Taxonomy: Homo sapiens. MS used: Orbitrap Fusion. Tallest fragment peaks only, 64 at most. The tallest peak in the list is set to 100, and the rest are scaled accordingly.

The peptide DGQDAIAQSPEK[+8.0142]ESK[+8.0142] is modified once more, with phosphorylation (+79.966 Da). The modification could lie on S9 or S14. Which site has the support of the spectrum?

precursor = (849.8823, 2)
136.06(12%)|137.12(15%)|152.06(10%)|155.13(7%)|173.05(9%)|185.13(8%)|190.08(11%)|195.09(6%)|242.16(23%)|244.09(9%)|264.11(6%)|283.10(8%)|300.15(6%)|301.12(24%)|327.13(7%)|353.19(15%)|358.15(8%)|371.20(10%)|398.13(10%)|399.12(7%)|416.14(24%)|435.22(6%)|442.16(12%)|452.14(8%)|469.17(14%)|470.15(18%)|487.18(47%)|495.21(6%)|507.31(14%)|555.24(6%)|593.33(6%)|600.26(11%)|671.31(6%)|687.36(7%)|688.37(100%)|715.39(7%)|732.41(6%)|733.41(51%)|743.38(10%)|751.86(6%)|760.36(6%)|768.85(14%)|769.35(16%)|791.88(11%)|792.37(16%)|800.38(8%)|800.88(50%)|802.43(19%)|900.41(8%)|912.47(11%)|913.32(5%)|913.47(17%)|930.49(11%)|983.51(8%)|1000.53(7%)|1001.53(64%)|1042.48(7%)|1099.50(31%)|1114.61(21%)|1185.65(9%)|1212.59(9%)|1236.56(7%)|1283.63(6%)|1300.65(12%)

The assignment to S9 agrees with y2 at 242.16, y4 at 507.31 and y6 at 733.41, while the assignment to S14 does not. The modification is located at S9, i.e. DGQDAIAQS[+79.9663]PEK[+8.0142]ESK[+8.0142].

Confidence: 0.99
Peak assignments: 155.13 (y1), 242.16 (y2), 371.20 (y3), 507.31 (y4), 733.41 (y6), 900.41 (y7), 1099.50 (y9), 1212.59 (y10), 1283.63 (y11), 792.37 (y14^2), 173.05 (b2), 416.14 (b4), 487.18 (b5), 600.26 (b6), 671.31 (b7), 137.12 (y1-H2O), 353.19 (y3-H2O), 715.39 (y6-H2O), 802.43 (y7-H3PO4), 930.49 (y8-H3PO4), 1001.53 (y9-H3PO4), 1114.61 (y10-H3PO4), 1185.65 (y11-H3PO4), 593.33 (y11-H3PO4^2), 1300.65 (y12-H3PO4), 743.38 (y14-H3PO4^2), 283.10 (b3-H2O), 398.13 (b4-H2O), 399.12 (b4-NH3), 469.17 (b5-H2O), 470.15 (b5-NH3), 800.88 (p-H3PO4^2), 185.13 (int AI), 244.09 (int QD), 300.15 (int DAI)